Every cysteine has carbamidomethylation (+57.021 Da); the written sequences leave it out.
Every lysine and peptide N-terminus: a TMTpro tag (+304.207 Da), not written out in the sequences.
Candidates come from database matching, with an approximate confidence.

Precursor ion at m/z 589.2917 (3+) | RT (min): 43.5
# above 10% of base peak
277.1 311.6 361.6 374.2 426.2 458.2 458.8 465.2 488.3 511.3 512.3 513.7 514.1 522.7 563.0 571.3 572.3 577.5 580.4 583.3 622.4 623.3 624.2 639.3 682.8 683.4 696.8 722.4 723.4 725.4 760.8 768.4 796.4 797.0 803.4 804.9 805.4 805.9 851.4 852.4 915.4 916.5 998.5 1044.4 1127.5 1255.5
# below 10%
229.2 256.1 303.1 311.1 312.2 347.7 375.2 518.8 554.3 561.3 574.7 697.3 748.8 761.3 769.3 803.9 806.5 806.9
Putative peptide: CTGVEFEQHGAAR (confidence 0.99)
PTMs: only the fixed ones | Calculated monoisotopic mass: 1764.8538 Da | Precursor error: -0.3 ppm | Bonds covered: 11 of 12 | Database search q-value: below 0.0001 | From protein: Choline dehydrogenase (KY5_7983c, A0A291QMQ5) | Measured neutral mass: 1764.853 Da
Fragment assignments: y4 = 374.2, y5 = 511.3, y5²⁺ = 256.1, y6 = 639.3, y7 = 768.4, y8 = 915.4, y8²⁺ = 458.2, y9 = 1044.4, y9²⁺ = 522.7, b1 = 465.2, b3 = 623.3, b4 = 722.4, b5 = 851.4, b6 = 998.5, b7 = 1127.5, b8 = 1255.5, b9²⁺ = 696.8, b10²⁺ = 725.4, b11²⁺ = 760.8, b12²⁺ = 796.4, parent-H2O³⁺ = 583.3, y4+i = 375.2, y5+i = 512.3, b3+i = 624.2, b4+i = 723.4, y7+i = 769.3, b5+i = 852.4, y8+i = 916.5

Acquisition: Derived from Streptomyces formicae. Sample details: material: whole-cell biomass; medium: SFM agar; time: 5 days growth. Enzyme used for proteolysis: trypsin. Spectra were acquired by CID fragmentation; the instrument was Orbitrap Eclipse. Fragment tolerance: 0.5 m/z.